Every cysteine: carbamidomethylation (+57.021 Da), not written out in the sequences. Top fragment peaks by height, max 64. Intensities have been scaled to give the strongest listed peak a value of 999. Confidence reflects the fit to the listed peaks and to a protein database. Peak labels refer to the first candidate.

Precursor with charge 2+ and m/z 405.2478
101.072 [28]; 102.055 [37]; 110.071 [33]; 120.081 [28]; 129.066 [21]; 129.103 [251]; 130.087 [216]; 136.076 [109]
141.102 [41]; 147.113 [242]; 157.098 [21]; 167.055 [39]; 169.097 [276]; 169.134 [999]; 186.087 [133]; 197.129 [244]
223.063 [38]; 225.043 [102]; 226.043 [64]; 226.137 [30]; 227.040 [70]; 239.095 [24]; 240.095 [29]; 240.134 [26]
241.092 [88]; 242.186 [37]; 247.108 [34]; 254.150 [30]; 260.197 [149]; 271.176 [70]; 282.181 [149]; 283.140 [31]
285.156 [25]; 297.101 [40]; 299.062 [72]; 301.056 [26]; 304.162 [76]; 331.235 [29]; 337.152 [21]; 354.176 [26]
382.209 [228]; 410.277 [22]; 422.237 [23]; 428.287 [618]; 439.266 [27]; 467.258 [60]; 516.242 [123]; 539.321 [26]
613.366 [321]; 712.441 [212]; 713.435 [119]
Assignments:
101.072 Q immonium
129.103 y1-H2O+
130.087 y1-NH3+
141.102 int PA-CO
147.113 y1+
157.098 int VG
169.097 int PA
169.134 a2+
186.087 int GQ
197.129 b2+
242.186 y2-H2O+
254.150 b3+
260.197 y2+
282.181 int PAL
283.140 int GQP
285.156 int VGQ
331.235 y3+
354.176 int GQPA
382.209 b4+
410.277 y4-H2O+
428.287 y4+
539.321 y5-NH3+
613.366 y6+
712.441 y7+
Match: PVGQPALK (99%)
Modifications: none
Bond coverage: 7 of 7
Observed mass: 808.481 Da
Cleavage: one end was not made by the enzyme
Stretches of unproven order: none

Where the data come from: The origin of the sample is Homo sapiens. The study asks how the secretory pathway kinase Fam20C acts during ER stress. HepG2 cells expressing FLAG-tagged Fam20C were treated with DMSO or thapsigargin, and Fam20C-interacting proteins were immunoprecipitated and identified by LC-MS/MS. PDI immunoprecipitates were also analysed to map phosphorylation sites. The sample: strain: HepG2; material: cells; genotype: FLAG-tagged Fam20C overexpression; extract: anti-FLAG immunoprecipitation, in-gel digest. Cleaved with trypsin. The peptide ions were fragmented by HCD; the mass spectrometer was Q Exactive.